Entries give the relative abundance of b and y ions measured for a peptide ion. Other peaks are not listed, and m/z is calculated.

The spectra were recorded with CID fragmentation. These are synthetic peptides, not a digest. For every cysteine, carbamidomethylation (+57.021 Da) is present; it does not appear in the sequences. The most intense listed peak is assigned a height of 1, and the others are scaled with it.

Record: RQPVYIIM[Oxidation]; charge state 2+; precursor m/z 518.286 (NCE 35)
166.053(0.340) y_1
279.137(0.590) y_2
285.167(0.090) b_2
379.221(0.100) b_6²⁺
392.221(0.240) y_3
435.763(0.240) b_7²⁺
481.288(0.270) b_4
555.285(0.230) y_4
644.352(0.340) b_5
751.406(0.100) y_6
757.436(0.860) b_6
870.520(1.000) b_7

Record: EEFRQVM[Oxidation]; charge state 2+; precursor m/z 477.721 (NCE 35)
166.053(1.000) y_1
259.092(0.081) b_2
265.122(0.270) y_2
348.679(0.081) y_5²⁺
393.180(0.081) y_3
395.198(0.081) b_6²⁺
406.161(0.027) b_3
413.200(0.027) y_6²⁺
549.281(0.189) y_4
690.321(0.027) b_5
696.350(0.189) y_5
789.389(0.270) b_6

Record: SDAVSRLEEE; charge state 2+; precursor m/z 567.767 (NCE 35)
203.066(0.080) b_2
274.103(0.290) b_3
277.103(0.160) y_2
365.198(0.010) b_7²⁺
373.172(0.190) b_4
406.146(0.070) y_3
429.719(0.040) b_8²⁺
431.219(0.020) y_7²⁺
460.204(0.060) b_5
466.738(0.120) y_8²⁺
494.241(0.320) b_9²⁺
519.230(0.160) y_4
524.251(0.040) y_9²⁺
616.305(0.220) b_6
675.331(0.140) y_5
729.389(0.340) b_7
762.363(1.000) y_6
858.432(0.880) b_8
861.431(0.220) y_7
932.468(0.190) y_8
987.474(0.450) b_9

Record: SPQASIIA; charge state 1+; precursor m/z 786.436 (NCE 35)
313.151(0.038) b_3
384.188(0.115) b_4
471.220(0.077) b_5
584.304(0.590) b_6
602.351(0.051) y_6
697.388(1.000) b_7
699.404(0.026) y_7

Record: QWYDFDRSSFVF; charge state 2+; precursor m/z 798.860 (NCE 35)
265.155(0.247) y_2
315.145(0.031) b_2
371.698(0.010) y_6²⁺
412.223(0.052) y_3
478.208(0.072) b_3
499.255(0.072) y_4
502.745(0.093) y_8²⁺
549.736(0.031) b_8²⁺
560.259(0.021) y_9²⁺
586.287(0.113) y_5
593.235(0.103) b_4
641.791(0.103) y_10²⁺
666.786(0.361) b_10²⁺
716.320(1.000) b_11²⁺
734.830(0.082) y_11²⁺
740.304(0.052) b_5
742.388(0.237) y_6
855.331(0.041) b_6
857.415(0.113) y_7
1004.484(0.165) y_8
1011.432(0.021) b_7
1098.464(0.021) b_8
1119.510(0.103) y_9
1185.496(0.072) b_9
1282.574(0.155) y_10
1332.564(0.217) b_10

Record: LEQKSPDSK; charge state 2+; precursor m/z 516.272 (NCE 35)
234.145(0.231) y_2
243.134(0.062) b_2
331.179(0.046) y_6²⁺
349.172(0.031) y_3
371.193(0.062) b_3
395.209(0.062) y_7²⁺
443.219(0.015) b_8²⁺
446.225(0.046) y_4
459.730(0.031) y_8²⁺
499.287(1.000) b_4
586.320(0.031) b_5
661.352(0.046) y_6
789.410(0.062) y_7
798.399(0.338) b_7

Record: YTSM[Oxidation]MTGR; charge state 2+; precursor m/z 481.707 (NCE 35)
175.119(0.020) y_1
232.140(0.040) y_2
265.118(0.280) b_2
333.188(0.090) y_3
349.652(0.140) y_6²⁺
400.175(0.050) y_7²⁺
464.229(0.620) y_4
499.186(0.020) b_4
611.264(0.100) y_5
630.226(0.030) b_5
698.296(1.000) y_6
731.274(0.010) b_6
799.344(0.090) y_7

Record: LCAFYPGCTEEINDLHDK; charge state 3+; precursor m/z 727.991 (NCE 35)
256.645(0.020) y_4²⁺
274.122(0.050) b_2
345.159(0.040) b_3
492.228(0.020) b_4
512.283(0.020) y_4
627.310(0.030) y_5
655.291(0.060) b_5
741.353(0.010) y_6
764.341(0.540) y_13²⁺
845.872(0.320) y_14²⁺
919.407(0.350) y_15²⁺
954.925(1.000) y_16²⁺
960.916(0.010) b_16²⁺
983.479(0.010) y_8
1034.941(0.040) y_17²⁺

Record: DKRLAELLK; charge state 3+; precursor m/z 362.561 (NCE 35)
130.602(0.500) y_2²⁺
147.113(0.563) y_1
187.144(0.031) y_3²⁺
200.619(0.031) b_3²⁺
244.129(0.031) b_2
257.161(0.062) b_4²⁺
260.197(0.156) y_2
287.184(0.031) y_5²⁺
292.679(0.125) b_5²⁺
343.726(0.531) y_6²⁺
373.281(0.281) y_3
400.230(0.593) b_3
413.743(0.875) b_7²⁺
421.777(0.781) y_7²⁺
470.285(1.000) b_8²⁺
485.824(0.250) y_8²⁺
502.324(0.312) y_4
513.314(0.094) b_4
573.361(0.094) y_5
584.352(0.094) b_5
713.394(0.156) b_6
826.478(0.156) b_7

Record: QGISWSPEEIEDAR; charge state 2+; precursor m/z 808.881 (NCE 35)
246.156(0.069) y_2
299.171(0.086) b_3
361.183(0.034) y_3
386.203(0.017) b_4
479.727(0.034) y_8²⁺
490.226(0.103) y_4
572.283(0.052) b_5
603.310(0.103) y_5
616.283(0.017) y_10²⁺
659.315(0.086) b_6
716.341(0.017) y_12²⁺
732.352(0.069) y_6
861.395(0.034) y_7
958.448(0.931) y_8
1045.480(1.000) y_9
1127.537(0.034) b_10
1231.559(0.190) y_10
1318.591(0.345) y_11
1371.606(0.086) b_12

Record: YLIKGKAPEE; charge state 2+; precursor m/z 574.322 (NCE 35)
277.155(0.640) b_2
374.156(0.530) y_3
379.706(0.130) y_7²⁺
390.239(0.120) b_3
436.274(0.540) b_8²⁺
445.193(0.210) y_4
492.790(0.190) y_9²⁺
500.795(0.300) b_9²⁺
518.334(0.050) b_4
630.309(1.000) y_6
703.450(0.110) b_6
758.404(0.780) y_7
774.487(0.280) b_7
871.540(0.520) b_8
984.572(0.010) y_9
1000.583(0.020) b_9

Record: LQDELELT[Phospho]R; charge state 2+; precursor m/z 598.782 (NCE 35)
175.119(0.020) y_1
242.150(0.370) b_2
356.133(0.070) y_2
357.177(0.130) b_3
469.217(0.190) y_3
486.219(0.160) b_4
542.240(0.160) y_8²⁺
711.344(0.250) y_5
728.346(0.100) b_6
840.386(0.110) y_6
841.430(0.090) b_7
955.413(1.000) y_7